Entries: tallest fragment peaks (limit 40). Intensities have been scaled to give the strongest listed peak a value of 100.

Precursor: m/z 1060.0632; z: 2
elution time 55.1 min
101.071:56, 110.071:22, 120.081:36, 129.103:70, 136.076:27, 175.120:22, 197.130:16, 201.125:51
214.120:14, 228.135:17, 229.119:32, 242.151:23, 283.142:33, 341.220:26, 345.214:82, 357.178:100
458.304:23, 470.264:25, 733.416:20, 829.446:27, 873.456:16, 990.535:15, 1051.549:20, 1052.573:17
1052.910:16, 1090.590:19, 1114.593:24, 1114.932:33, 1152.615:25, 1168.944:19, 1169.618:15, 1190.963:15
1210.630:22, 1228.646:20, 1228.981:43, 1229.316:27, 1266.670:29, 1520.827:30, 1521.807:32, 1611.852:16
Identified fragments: 110.071 [imm H]; 120.081 [imm F]; 175.120 [y1]; 228.135 [b2]; 829.446 [y15++]; 1051.549 [p-NH3++]; 1520.827 [y14]
Best candidate: LNFSHGDASMFVELIGLLR 90%
PTMs: none
Formula: C96H151N25O27S
Calculated monoisotopic mass: 2118.0932 Da
Share of listed intensity explained: 15%
Another precursor seems to contribute: DLQIYTPGQPQGAVKNFIDFMKSAEGQALVQEAGFIPTK, charge 4, m/z 1060.06; its peaks: 229.119 [b2]; 345.214 [y3]; 357.178 [b3]; 470.264 [b4]; 990.535 [y9]

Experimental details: Species listed for the study: Nitratidesulfovibrio vulgaris str. Hildenborough and Methanococcus maripaludis S2. The study examines how membrane proteins change when the methanogenic archaeon Methanococcus maripaludis grows in syntrophic coculture with the bacterium Desulfovibrio vulgaris. Monocultures of each partner and cocultures were grown anaerobically in CCMA medium to stationary phase, in 5 biological replicates each, and analysed by label-free proteomics. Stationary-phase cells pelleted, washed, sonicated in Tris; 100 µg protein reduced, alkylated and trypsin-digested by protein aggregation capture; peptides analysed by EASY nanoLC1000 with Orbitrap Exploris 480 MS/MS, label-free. Sample details: material: whole cells; medium: CCMA medium, anaerobic, 37 °C; time: stationary phase. Digest: trypsin. For these measurements the instrument was Orbitrap Exploris 480 and fragmentation was done by HCD.